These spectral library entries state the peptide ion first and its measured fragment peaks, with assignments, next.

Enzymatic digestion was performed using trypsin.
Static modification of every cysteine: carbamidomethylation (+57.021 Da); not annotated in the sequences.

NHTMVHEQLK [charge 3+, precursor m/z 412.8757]
101.071(7) (imm. Q) / 102.056(5) (imm. E) / 110.072(100) (imm. H) / 129.102(48) (y(1)-H2O) / 130.086(32) (y(1)-NH3)
147.113(26) (y(1)) / 157.097(7) / 175.120(7) / 179.093(5) / 195.088(9)
205.100(11) (internal TM-CO) / 207.087(6) / 212.086(7) / 233.095(6) (internal TM) / 235.083(31) (b(2)-NH3)
240.098(8) (internal EQ-H2O) / 252.109(24) (b(2)) / 258.107(5) (internal EQ) / 260.198(10) (y(2)) / 267.109(5) (internal HE)
301.140(5) / 302.764(7) / 327.681(15) (y(5) 2+) / 335.145(5) (b(3)-H2O) / 336.129(6) (b(3)-NH3)
343.638(5) / 352.152(7) (b(6)-NH3 2+) / 360.664(11) (b(6) 2+) / 368.859(5) / 370.244(5) (y(3)-H2O)
374.862(8) (y(9) 3+) / 377.157(7) (internal HEQ-H2O) / 377.216(9) (y(6) 2+) / 378.193(7) / 387.196(4)
387.523(4) / 388.254(6) (y(3)) / 393.196(9) / 395.168(7) (internal HEQ) / 395.521(9)
401.192(5) / 401.524(20) / 407.199(10) (prec-NH3 3+) / 416.182(5) (b(7)-H2O 2+) / 416.674(10) (b(7)-NH3 2+)
425.187(10) (b(7) 2+) / 432.195(11) / 437.188(4) / 449.164(4) / 466.186(4) (b(4)-H2O)
469.221(5) (internal HTMV) / 471.697(5) / 472.193(6) / 480.704(5) (b(8)-NH3 2+) / 484.198(9) (b(4))
493.258(8) (y(8) 2+) / 499.285(14) (y(4)-H2O) / 517.296(22) (y(4)) / 549.205(4) / 566.243(6) (b(5)-NH3)
583.266(10) (b(5)) / 654.357(21) (y(5)) / 726.323(5) / 753.429(6) (y(6))
Est. probability: 99%

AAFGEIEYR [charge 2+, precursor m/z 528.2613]
102.055(4) (imm. E) / 103.054(2) / 110.071(2) / 115.087(20) (a(2)) / 119.050(2)
120.081(100) (imm. F) / 129.066(2) / 129.102(6) / 130.087(2) / 136.076(73) (imm. Y)
143.081(11) (b(2)) / 147.113(4) / 158.092(3) (y(1)-NH3) / 175.119(12) (y(1)) / 177.102(7) (internal FG-CO)
187.072(3) (internal GE) / 191.118(8) (internal AF-CO) / 197.128(3) / 205.097(13) (internal FG) / 215.139(5) (internal EI-CO)
219.112(2) (internal AF) / 228.134(4) / 235.144(3) / 239.150(2) / 240.134(2)
243.134(11) (internal EI) / 245.128(3) / 249.160(56) / 257.161(7) / 258.112(2)
258.145(13) / 263.140(2) / 274.018(2) / 275.171(11) / 277.155(10)
300.155(2) (internal GEI) / 321.155(4) (y(2)-NH3) / 334.139(7) (internal FGE) / 338.182(24) (y(2)) / 374.240(9)
379.049(3) / 388.186(5) / 389.183(2) / 391.198(2) / 406.197(13)
408.021(3) / 432.186(2) / 467.040(3) / 467.226(12) (y(3)) / 468.043(18)
469.038(8) / 505.265(3) / 537.301(10) / 580.309(25) (y(4)) / 650.385(6)
709.350(15) (y(5)) / 748.363(3) (y(6)-H2O) / 761.416(4) / 762.405(2) / 766.372(69) (y(6))
779.428(19) / 892.516(3) / 913.439(31) (y(7)) / 984.474(2) (y(8))
Est. probability: 99%

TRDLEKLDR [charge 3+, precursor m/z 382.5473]
100.113(12) / 102.055(23) (imm. E) / 110.072(7) / 112.076(3) / 112.087(4) (imm. R-NH3)
116.071(3) / 120.081(8) / 129.066(5) / 129.102(95) / 130.086(4)
136.076(15) / 142.087(4) / 147.112(7) / 158.092(6) (y(1)-NH3) / 175.119(70) (y(1))
183.111(5) / 187.108(9) / 201.123(7) (internal DL-CO) / 212.509(4) / 215.139(4)
222.898(6) / 223.215(3) / 229.118(4) (internal DL) / 229.640(9) / 240.099(4)
240.135(12) / 241.131(9) (b(2)-NH3) / 244.129(3) / 257.653(11) (y(4)-NH3 2+) / 266.166(10) (y(4) 2+)
273.120(8) (y(2)-NH3) / 290.145(32) (y(2)) / 301.198(8) / 321.683(8) (y(5)-H2O 2+) / 329.155(3)
329.194(6) / 355.174(3) (b(3)-H2O) / 356.155(5) (b(3)-NH3) / 364.905(6) / 367.873(4)
369.219(5) / 373.183(66) (b(3)) / 376.543(12) (prec-H2O 3+) / 387.228(4) (y(6) 2+) / 388.217(4)
403.229(100) (y(3)) / 403.289(5) / 413.218(7) / 419.741(3) (b(7)-H2O 2+) / 428.748(3) (b(7) 2+)
442.239(3) / 458.274(13) (a(4)) / 486.266(39) (b(4)) / 496.248(3) / 514.296(5) (y(4)-NH3)
531.325(38) (y(4)) / 587.314(31) (a(5)) / 615.309(42) (b(5)) / 632.336(7) / 637.305(11)
642.357(6) (y(5)-H2O) / 650.331(4) / 660.368(10) (y(5)) / 743.405(9) (b(6))
Est. probability: 99%

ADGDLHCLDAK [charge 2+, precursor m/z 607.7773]
108.188(7) / 110.071(30) (imm. H) / 124.732(6) / 128.398(6) / 129.102(69) (y(1)-H2O)
130.086(23) (y(1)-NH3) / 136.076(9) / 137.670(6) / 141.066(10) / 147.113(49) (y(1))
159.076(19) (a(2)) / 173.129(8) / 187.071(36) (b(2)) / 200.140(16) (y(2)-H2O) / 201.123(10) (y(2)-NH3)
210.025(16) / 212.881(9) / 218.150(100) (y(2)) / 244.096(8) (b(3)) / 251.149(9) (internal LH)
281.827(7) / 288.086(8) / 298.097(12) (internal HC) / 332.801(6) / 333.176(12) (y(3))
359.119(21) (b(4)) / 372.177(12) (y(6) 2+) / 389.155(10) / 428.721(13) (y(7) 2+) / 446.261(8) (y(4))
514.748(15) (y(9) 2+) / 526.209(22) (internal DLHC) / 581.270(17) / 591.264(8) / 597.243(8)
639.287(12) / 743.343(41) (y(6)) / 757.890(9) / 811.340(17) / 856.435(13) (y(7))
864.367(7) (b(8)-H2O) / 997.399(39) (b(9))
Est. probability: 99%

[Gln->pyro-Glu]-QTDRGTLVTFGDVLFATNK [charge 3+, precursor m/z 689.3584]
110.072(5) / 120.081(100) (imm. F) / 125.582(4) / 129.102(21) (y(1)-H2O) / 133.085(7)
136.076(8) / 147.113(7) (y(1)) / 159.092(4) / 183.113(5) (internal VT-H2O) / 185.165(4)
197.128(5) (internal TL-H2O) / 201.123(5) (internal VT) / 205.097(5) (internal FG) / 215.138(12) (internal TL) / 219.112(6) (internal FA)
221.128(18) (internal TF-CO) / 226.119(4) / 233.164(5) / 243.134(8) / 244.130(7) (y(2)-NH3)
249.123(12) (internal TF) / 261.156(17) (y(2)) / 272.123(8) (internal GDV) / 302.810(9) / 306.142(5) (internal TFG)
312.639(4) (b(6)-H2O 2+) / 320.123(15) (internal FGD) / 332.194(4) (internal LFA) / 362.203(15) (y(3)) / 369.184(5) (b(7)-H2O 2+)
421.171(7) (internal TFGD) / 433.239(25) (y(4)) / 469.237(4) (b(9)-H2O 2+) / 469.741(5) (b(9)-H2O 2+ iso1) / 478.243(10) (b(9) 2+)
484.214(4) (b(4)) / 504.280(5) / 508.280(5) / 580.309(40) (y(5)) / 623.315(4)
624.269(7) (b(6)-H2O) / 642.278(20) (b(6)) / 693.392(24) (y(6)) / 711.333(5) / 727.369(14) (a(7))
755.366(53) (b(7)) / 792.449(5) (y(7)) / 808.391(6) / 826.443(18) (a(8)) / 854.437(45) (b(8))
860.499(7) / 879.435(8) / 907.492(8) (y(8)) / 911.457(4) / 927.499(5) (y(17) 2+)
936.453(14) / 937.479(29) (b(9)-H2O) / 955.489(22) (b(9)) / 956.479(13) / 964.509(25) (y(9))
1111.579(11) (y(10)) / 1212.604(6) / 1274.604(18) (b(12)) / 1276.627(5)
Est. probability: 99%

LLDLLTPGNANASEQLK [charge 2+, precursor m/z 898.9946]
110.071(6) / 120.080(6) / 129.102(8) (y(1)-H2O) / 136.075(12) / 169.134(6)
185.132(5) / 185.165(5) / 199.180(19) (a(2)) / 201.123(8) (internal LD-CO) / 211.873(7)
215.139(9) (internal LT) / 223.801(5) / 227.174(24) (b(2)) / 229.118(18) (internal LD) / 310.212(11)
342.202(100) (b(3)) / 365.881(5) / 425.237(16) / 427.289(10) (a(4)) / 443.249(17) (internal DLLT)
455.288(31) (b(4)) / 474.583(6) / 511.308(6) / 538.323(10) / 556.335(9)
565.286(10) / 605.329(7) / 676.364(6) / 789.403(8) (y(7)) / 860.448(12) (y(8))
1031.500(14) (y(10)) / 1111.546(10) (y(11)-NH3) / 1116.472(7) / 1128.564(64) (y(11)) / 1129.567(65) (y(11) iso1)
1229.618(17) (y(12)) / 1230.607(20)
Est. probability: 99%